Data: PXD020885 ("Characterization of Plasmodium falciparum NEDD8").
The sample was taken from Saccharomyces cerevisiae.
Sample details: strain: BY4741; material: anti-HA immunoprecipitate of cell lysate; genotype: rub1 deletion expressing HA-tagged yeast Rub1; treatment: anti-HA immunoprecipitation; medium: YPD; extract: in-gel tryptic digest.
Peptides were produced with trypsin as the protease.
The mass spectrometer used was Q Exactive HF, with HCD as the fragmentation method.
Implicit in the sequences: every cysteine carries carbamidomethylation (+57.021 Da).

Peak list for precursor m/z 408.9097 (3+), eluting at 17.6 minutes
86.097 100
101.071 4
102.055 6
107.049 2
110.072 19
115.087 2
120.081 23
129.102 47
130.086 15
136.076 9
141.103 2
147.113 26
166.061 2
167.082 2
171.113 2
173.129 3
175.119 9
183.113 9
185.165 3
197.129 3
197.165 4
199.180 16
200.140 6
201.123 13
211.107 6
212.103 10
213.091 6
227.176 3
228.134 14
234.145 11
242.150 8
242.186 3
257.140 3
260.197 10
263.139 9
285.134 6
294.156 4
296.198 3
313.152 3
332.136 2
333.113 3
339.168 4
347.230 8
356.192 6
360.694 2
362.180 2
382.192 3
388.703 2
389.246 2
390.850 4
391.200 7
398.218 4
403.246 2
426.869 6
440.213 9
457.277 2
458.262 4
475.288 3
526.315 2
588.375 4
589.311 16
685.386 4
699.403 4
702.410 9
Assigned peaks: {"86.097": "Imm-L/I", "129.102": "y1-H2O", "147.113": "y1", "120.081": "Imm-F", "110.072": "Imm-H", "130.086": "y1-NH3", "260.197": "y2", "440.213": "int PNID", "699.403": "y6", "398.218": "int IFH", "242.186": "b2", "360.694": "b6-NH3²⁺", "526.315": "b4"}
Candidate peptides:
1) KIFHPNIDLK	very likely
Precursor mass error: +3.8 ppm; Intensity explained: 49%; Bonds covered: 4 of 9; Protein: NEDD8-conjugating enzyme UBC12 (UBC12, P52491); Location: 102-111